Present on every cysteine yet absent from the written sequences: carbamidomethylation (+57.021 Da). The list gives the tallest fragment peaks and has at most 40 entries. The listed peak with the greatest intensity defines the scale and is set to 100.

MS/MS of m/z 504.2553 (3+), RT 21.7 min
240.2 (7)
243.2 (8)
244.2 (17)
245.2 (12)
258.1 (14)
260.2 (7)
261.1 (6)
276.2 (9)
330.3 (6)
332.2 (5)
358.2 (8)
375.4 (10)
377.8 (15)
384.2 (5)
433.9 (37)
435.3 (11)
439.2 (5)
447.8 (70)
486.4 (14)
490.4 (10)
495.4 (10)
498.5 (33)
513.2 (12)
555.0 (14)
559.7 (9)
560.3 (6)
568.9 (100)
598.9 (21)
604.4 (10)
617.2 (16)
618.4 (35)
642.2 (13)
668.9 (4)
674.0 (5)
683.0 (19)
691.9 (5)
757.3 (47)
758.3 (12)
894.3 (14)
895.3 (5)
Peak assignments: y2-H2O (258.1) | y2 (276.2) | y3-NH3 (358.2) | y6^2+ (377.8) | b3 (384.2) | y7^2+ (435.3) | b7^2+ (447.8) | b8-H2O^2+ (495.4) | parent-H2O^3+ (498.5) | b4 (513.2) | b9-H2O^2+ (559.7) | b9^2+ (568.9) | y5 (617.2) | b10^2+ (618.4) | b5 (642.2) | y11-H2O^2+ (668.9) | b11^2+ (683.0) | b6 (757.3) | b6 iso1 (758.3) | b7 (894.3) | b7 iso1 (895.3)
Top candidate: RLNEEDHLEVEK, probability 0.99
Formula: C63H103N19O24
Monoisotopic mass: 1509.7423 Da
Cleavages seen: 8 of 11
Protein match: High-affinity zinc uptake system ATP-binding protein ZnuC (znuC, O34946)
Protein positions: 109-120
Organism: Bacillus subtilis
Precursor neutral mass: 1509.744 Da

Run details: The sample was obtained from Bacillus subtilis subsp. subtilis NCIB 3610 = ATCC 6051 = DSM 10. Recorded for this sample: strain: NCIB 3610; material: pellicle biofilm cells; time: 28 h. The digest was prepared with trypsin. The peptide ions were fragmented by HCD. The fragment scans are low resolution (about ±0.5 m/z).